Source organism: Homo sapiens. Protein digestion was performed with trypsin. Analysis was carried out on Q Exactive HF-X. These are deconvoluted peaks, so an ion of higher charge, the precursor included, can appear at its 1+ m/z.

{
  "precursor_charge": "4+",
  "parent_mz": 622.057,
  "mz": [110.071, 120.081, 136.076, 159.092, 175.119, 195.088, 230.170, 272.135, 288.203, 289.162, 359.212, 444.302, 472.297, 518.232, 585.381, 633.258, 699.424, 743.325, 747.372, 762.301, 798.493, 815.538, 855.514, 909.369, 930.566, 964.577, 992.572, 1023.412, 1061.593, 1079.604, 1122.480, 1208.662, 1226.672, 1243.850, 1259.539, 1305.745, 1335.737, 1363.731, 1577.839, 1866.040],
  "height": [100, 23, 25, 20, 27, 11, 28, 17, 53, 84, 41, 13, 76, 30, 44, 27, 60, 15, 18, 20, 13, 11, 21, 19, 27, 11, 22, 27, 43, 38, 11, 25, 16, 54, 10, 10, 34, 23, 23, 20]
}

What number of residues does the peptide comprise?
Number of residues: 19.

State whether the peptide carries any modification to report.
Yes, list a TMT 6/10/11-plex tag on the N-terminus.

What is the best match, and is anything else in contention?
[TMT6plex]-EIINVGHSFHVNFEDNDNR, probability 0.99

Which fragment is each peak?
110.071 -> H immonium, 120.081 -> F immonium, 175.119 -> y1, 195.088 -> internal-GH, 230.170 -> tag ion, 272.135 -> y2-NH3, 289.162 -> y2, 359.212 -> b1, 444.302 -> a2, 472.297 -> b2, 518.232 -> y4, 585.381 -> b3, 633.258 -> y5, 699.424 -> b4, 762.301 -> y6, 798.493 -> b5, 855.514 -> b6, 909.369 -> y7, 964.577 -> a7, 992.572 -> b7, 1023.412 -> y8, 1061.593 -> b8-H2O, 1079.604 -> b8, 1122.480 -> y9, 1208.662 -> b9-H2O, 1226.672 -> b9, 1259.539 -> y10, 1335.737 -> a10, 1363.731 -> b10

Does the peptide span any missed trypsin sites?
No missed sites.